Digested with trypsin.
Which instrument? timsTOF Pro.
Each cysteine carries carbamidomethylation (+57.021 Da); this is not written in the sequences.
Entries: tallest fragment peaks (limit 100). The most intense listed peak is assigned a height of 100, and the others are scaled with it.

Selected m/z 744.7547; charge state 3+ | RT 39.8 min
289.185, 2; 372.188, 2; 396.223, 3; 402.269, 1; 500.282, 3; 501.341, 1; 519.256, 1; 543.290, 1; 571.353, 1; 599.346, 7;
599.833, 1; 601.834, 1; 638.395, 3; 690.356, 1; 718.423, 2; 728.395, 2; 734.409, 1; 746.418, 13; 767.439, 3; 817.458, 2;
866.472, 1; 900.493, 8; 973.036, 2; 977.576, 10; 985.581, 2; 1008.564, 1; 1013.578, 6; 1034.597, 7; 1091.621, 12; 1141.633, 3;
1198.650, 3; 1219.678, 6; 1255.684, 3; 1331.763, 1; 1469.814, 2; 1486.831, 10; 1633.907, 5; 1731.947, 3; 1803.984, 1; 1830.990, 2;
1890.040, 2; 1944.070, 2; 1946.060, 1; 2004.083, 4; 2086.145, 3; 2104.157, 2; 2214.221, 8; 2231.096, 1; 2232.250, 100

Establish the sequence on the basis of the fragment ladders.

In neutral form, the 3+ precursor at m/z 744.7547 has a mass of 2231.242 Da.

y fragments, read from the C-terminus, starting with one water and one proton (19.018):
y? 289.185: +270.167 = a gap, not read here
y? 402.269: +113.084 = L/I
y? 501.341: +99.072 = V
y? 638.395: +137.054 = H
y? 767.439: +129.044 = E
y? 977.576: +210.137 = a gap that may be L/I + P (this step gives no order)
y? 1034.597: +57.021 = G
y? 1091.621: +57.024 = G
y? 1219.678: +128.057 = Q
y? 1486.831: +267.153 = a gap, not read here
y? 1633.907: +147.076 = F
y? 2104.157: +470.250 = a gap, not read here
From the final y ion to the full peptide (MH+): 128.09 = K

b ladder, starting at 1.007 for a proton, read from the N-terminus:
b? 500.282: +499.275 = a gap, not read here
b? 599.346: +99.064 = V
b? 746.418: +147.072 = F
b? 900.493: +154.075 = a gap that may be G + P (this step gives no order)
b? 1013.578: +113.085 = L/I
b? 1141.633: +128.055 = Q
b? 1198.650: +57.017 = G
b? 1255.684: +57.034 = G
b? 1830.990: +575.306 = a gap, not read here
b? 1944.070: +113.080 = L/I
b? 2086.145: +142.075 = maybe A + A
MH+ minus water minus the last b ion: 128.09 = K

b 500.282 plus y 2104.157 differs from the neutral mass plus two protons by 371.18 = a gap, not read here

These singly charged ions give only part of the sequence: K<gap 371.18>VF<gap 154.075>LQGG<gap 210.137>EHVL<gap 142.075>K. Each L may be isoleucine.

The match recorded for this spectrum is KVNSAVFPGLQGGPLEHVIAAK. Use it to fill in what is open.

The gap of 371.18 is VNSA, calculated 371.180.
The gap of 154.075 is PG, calculated 154.074.
The gap of 210.137 is PL, calculated 210.137.
The gap of 142.075 is AA, calculated 142.074.
The peptide's calculated mass is 2231.243 Da.

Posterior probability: 0.99
Assigned peaks: 289.185 -> y3; 402.269 -> y4; 501.341 -> y5; 638.395 -> y6; 767.439 -> y7; 977.576 -> y9; 1034.597 -> y10; 1091.621 -> y11; 1219.678 -> y12; 1486.831 -> y15; 1633.907 -> y16; 817.458 -> y16++; 2104.157 -> y21; 500.282 -> b5; 599.346 -> b6; 746.418 -> b7; 900.493 -> b9; 1013.578 -> b10; 1141.633 -> b11; 1198.650 -> b12; 599.833 -> b12++; 1255.684 -> b13; 866.472 -> b17++; 1830.990 -> b18; 1944.070 -> b19; 2086.145 -> b21; 601.834 -> y12-NH3++; 1469.814 -> y15-NH3; 571.353 -> a6; 718.423 -> a7; 985.581 -> a10; 2232.250 -> p; 372.188 -> internal-VNSA; 396.223 -> internal-PGLQ